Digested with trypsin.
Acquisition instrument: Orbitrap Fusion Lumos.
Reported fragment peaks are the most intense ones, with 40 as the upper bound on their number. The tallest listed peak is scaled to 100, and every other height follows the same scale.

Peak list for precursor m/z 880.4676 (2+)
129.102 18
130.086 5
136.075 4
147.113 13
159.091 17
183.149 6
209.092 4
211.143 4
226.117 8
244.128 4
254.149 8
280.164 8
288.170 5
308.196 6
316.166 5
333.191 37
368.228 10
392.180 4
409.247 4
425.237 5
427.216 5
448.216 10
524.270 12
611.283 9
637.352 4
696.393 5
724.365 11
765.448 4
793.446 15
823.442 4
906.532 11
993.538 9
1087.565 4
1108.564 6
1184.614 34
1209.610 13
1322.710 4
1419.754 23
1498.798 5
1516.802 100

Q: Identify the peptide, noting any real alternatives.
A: DKPPLTDLGVLYDWK
Posterior probability: 99%

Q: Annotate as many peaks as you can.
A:
mz,ion
1516.802,y_13+
333.191,y_2+
1419.754,y_12+
129.102,y_1-H2O+
159.091,immonium W
1209.610,y_10+
147.113,y_1+
524.270,int. PPLTD
724.365,y_5+
448.216,y_3+
993.538,y_8+
611.283,y_4+
226.117,b_2-H2O+
1108.564,y_9+
308.196,int. PPL
183.149,int. PL-CO
427.216,int. PLTD
1498.798,y_13-H2O+
316.166,y_2-NH3+
130.086,y_1-NH3+
409.247,int. PPLT
211.143,int. PL
637.352,int. PPLTDL
136.075,immonium Y
244.128,b_2+
823.442,y_6+
392.180,int. LYD

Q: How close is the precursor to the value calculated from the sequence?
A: Theoretical m/z 880.4669; mass error +0.8 ppm.

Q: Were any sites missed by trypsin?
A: Zero.